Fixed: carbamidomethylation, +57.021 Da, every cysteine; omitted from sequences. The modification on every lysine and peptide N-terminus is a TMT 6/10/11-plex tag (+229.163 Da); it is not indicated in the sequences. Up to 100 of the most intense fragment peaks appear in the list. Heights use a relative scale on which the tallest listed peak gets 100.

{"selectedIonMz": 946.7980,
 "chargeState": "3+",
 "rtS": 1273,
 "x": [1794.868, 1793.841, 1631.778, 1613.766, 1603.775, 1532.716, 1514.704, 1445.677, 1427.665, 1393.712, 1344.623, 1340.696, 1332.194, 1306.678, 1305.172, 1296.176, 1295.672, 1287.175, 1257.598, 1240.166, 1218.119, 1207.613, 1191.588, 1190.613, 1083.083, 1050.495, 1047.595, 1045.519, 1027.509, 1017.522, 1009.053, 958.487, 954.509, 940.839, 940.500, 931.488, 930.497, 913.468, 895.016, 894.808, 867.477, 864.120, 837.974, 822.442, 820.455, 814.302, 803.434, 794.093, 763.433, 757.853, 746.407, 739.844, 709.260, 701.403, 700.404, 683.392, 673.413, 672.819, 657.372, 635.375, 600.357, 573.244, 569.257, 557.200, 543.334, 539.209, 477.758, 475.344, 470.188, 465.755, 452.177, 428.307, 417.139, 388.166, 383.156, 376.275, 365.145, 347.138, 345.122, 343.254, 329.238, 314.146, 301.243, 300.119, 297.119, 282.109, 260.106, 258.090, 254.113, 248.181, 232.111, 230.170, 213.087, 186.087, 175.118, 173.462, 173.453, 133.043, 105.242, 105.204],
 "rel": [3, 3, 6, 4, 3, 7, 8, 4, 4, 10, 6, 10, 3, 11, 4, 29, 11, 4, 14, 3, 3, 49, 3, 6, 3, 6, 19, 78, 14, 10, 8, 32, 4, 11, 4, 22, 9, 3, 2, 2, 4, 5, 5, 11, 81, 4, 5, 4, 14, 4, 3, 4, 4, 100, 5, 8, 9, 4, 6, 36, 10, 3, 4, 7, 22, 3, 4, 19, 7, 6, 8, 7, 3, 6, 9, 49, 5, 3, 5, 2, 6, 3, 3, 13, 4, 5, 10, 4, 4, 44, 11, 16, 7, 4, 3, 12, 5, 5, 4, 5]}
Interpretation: VVDGTPCSPDSTSVCVQGQCVK
Reliability: 99%
Modified residues: only the fixed ones; Formula: C111[13C]8H198N30[15N]2O41S3; Theoretical neutral mass: 2837.3763 Da; Mass error: -1.5 ppm; Intensity explained: 68%; Backbone bonds with an ion: 17 of 21; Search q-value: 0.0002; Protein: A disintegrin and metalloproteinase with thrombospondin motifs 1 (ADAMTS1, Q9UHI8)
Annotation: 376.275 = y1, 475.344 = y2, 635.375 = y3, 763.433 = y4, 820.455 = y5, 1207.613 = y8, 1306.678 = y9, 1393.712 = y10, 329.238 = b1, 428.307 = b2, 543.334 = b3, 600.357 = b4, 701.403 = b5, 958.487 = b7, 1045.519 = b8, 1257.598 = b10, 1344.623 = b11, 1445.677 = b12, 1532.716 = b13, 1631.778 = b14, 746.407 = y4-NH3, 803.434 = y5-NH3, 931.488 = y6-NH3, 683.392 = b5-H2O, 1027.509 = b8-H2O, 1427.665 = b12-H2O, 1514.704 = b13-H2O, 1613.766 = b14-H2O, 301.243 = a1, 930.497 = a7, 1017.522 = a8, 1603.775 = a14, 186.087 = int. QG, 213.087 = int. PD, 232.111 = int. VC-CO, 258.090 = int. PC, 260.106 = int. VC, 282.109 = int. SPD-H2O, 300.119 = int. SPD, 314.146 = int. QGQ, 345.122 = int. PCS, 347.138 = int. SVC, 388.166 = int. CVQ, 557.200 = int. PCSPD, 133.043 = immonium C(cam), 230.170 = cleaved tag

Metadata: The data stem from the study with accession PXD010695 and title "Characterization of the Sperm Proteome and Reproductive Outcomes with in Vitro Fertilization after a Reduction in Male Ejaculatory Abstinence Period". Source organism: Homo sapiens. Conditions of this sample: material: sperm from semen; clinical group: normal. Proteins were cut into peptides with trypsin. The measurements used Orbitrap Fusion as the mass spectrometer and HCD for fragmentation.